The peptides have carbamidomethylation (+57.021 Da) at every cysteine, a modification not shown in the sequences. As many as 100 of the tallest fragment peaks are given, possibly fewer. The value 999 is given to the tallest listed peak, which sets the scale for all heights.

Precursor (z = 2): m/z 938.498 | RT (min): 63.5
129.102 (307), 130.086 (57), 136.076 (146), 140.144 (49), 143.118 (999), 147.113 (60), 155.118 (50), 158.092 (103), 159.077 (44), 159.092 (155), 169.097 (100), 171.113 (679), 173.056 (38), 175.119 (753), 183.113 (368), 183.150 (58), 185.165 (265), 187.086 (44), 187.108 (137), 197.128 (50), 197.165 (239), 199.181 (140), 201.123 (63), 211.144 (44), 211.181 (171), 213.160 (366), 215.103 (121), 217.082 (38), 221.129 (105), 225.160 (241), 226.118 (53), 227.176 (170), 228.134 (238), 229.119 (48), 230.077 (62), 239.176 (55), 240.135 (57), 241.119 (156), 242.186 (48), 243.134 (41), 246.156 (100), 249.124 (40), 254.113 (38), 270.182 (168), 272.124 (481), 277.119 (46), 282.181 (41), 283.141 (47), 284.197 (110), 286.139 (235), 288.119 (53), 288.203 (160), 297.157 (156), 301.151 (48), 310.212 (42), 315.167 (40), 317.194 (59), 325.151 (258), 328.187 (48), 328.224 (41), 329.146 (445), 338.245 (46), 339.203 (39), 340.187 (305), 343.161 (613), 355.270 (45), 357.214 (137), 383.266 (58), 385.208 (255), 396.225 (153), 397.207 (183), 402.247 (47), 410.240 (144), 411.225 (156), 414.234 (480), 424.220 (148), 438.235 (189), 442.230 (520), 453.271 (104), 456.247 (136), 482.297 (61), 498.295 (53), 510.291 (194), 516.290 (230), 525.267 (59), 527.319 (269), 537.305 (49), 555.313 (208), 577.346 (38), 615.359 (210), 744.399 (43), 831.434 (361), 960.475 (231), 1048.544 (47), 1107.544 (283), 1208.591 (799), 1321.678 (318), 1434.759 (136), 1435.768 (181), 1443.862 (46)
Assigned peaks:
* 143.118 = a(2)
* 158.092 = y(1)-NH3
* 171.113 = b(2)
* 173.056 = internal-GD
* 175.119 = y(1)
* 185.165 = internal-VL-CO
* 187.108 = internal-DV-CO
* 199.181 = internal-LI-CO
* 201.123 = internal-EV-CO
* 213.160 = internal-VL
* 215.103 = internal-DV
* 217.082 = internal-ES
* 221.129 = internal-TF-CO
* 227.176 = internal-LI
* 228.134 = b(3)
* 229.119 = internal-EV
* 249.124 = internal-TF
* 272.124 = internal-GDV
* 277.119 = internal-FE
* 286.139 = internal-IGD
* 288.203 = y(2)
* 310.212 = internal-LIT-H2O
* 315.167 = a(4)
* 325.151 = b(4)-H2O
* 328.187 = internal-DVL
* 328.224 = internal-LIT
* 343.161 = b(4)
* 385.208 = internal-IGDV
* 402.247 = y(3)
* 414.234 = a(5)
* 424.220 = b(5)-H2O
* 442.230 = b(5)
* 516.290 = y(4)
* 527.319 = a(6)
* 537.305 = b(6)-H2O
* 555.313 = b(6)
* 615.359 = y(5)
* 744.399 = y(6)
* 831.434 = y(7)
* 960.475 = y(8)
* 1107.544 = y(9)
* 1208.591 = y(10)
* 1321.678 = y(11)
* 1434.759 = y(12)
* 1435.768 = y(12) 13C
Rank 1: GIGDVLITFESEVNNIR, probability 0.99
Chemical formula: C82H134N22O28
Order not shown by the fragments: G1-I2

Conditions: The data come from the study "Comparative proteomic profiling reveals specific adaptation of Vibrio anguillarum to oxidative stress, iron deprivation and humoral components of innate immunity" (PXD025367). The biological material was derived from Vibrio anguillarum. The study examines how the fish pathogen Vibrio anguillarum adapts its proteome to conditions mimicking vibriosis: growth phase, oxidative stress, iron limitation and exposure to salmon serum (complement). Cell pellets and secretomes were profiled by label-free proteomics. The digestion used trypsin. Instrument and fragmentation method: Q Exactive, HCD.